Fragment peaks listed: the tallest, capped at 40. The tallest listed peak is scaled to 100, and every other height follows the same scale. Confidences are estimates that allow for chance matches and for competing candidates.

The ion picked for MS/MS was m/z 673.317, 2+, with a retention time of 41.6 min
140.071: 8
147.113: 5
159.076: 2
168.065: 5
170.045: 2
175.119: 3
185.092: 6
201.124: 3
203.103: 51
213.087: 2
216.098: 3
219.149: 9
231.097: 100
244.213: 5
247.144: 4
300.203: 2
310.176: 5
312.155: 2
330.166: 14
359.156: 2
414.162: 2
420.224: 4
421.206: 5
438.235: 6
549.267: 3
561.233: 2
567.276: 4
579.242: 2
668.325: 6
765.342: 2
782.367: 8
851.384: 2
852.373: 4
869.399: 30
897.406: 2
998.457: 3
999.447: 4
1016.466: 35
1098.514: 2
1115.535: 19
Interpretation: TEVFSNTEQYK
Chance of being right: 0.99
Mods: none | Calculated mass: 1344.6198 Da | Share of listed intensity explained: 89% | Cleavages seen: 9 of 10 | Protein's organism: Entamoeba histolytica | Precursor neutral mass: 1344.619 Da | Residues the ladder does not order: T1-E2
Peaks accounted for: 231.097 -> b2; 203.103 -> a2; 1016.466 -> y8; 869.399 -> y7; 1115.535 -> y9; 330.166 -> b3; 219.149 -> internal VF-CO; 782.367 -> y6; 668.325 -> y5; 438.235 -> y3; 147.113 -> y1; 310.176 -> y2; 421.206 -> y3-NH3; 567.276 -> y4; 999.447 -> y8-NH3; 420.224 -> y3-H2O; 852.373 -> y7-NH3; 247.144 -> internal VF; 998.457 -> y8-H2O; 216.098 -> internal NT; 549.267 -> y4-H2O; 312.155 -> b3-H2O; 851.384 -> y7-H2O; 1098.514 -> y9-NH3; 213.087 -> b2-H2O; 765.342 -> y6-NH3; 359.156 -> internal TEQ

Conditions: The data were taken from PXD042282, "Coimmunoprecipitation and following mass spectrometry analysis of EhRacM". Sample species: Entamoeba histolytica HM-1:IMSS. Sample details: strain: HM-1:IMSS; material: trophozoites; genotype: empty vector (pEhEx-HA mock); treatment: DSP crosslinking; medium: BIS medium; extract: anti-HA co-immunoprecipitation eluate. Proteins were subjected to digestion with trypsin. Which instrument? Orbitrap Fusion Lumos.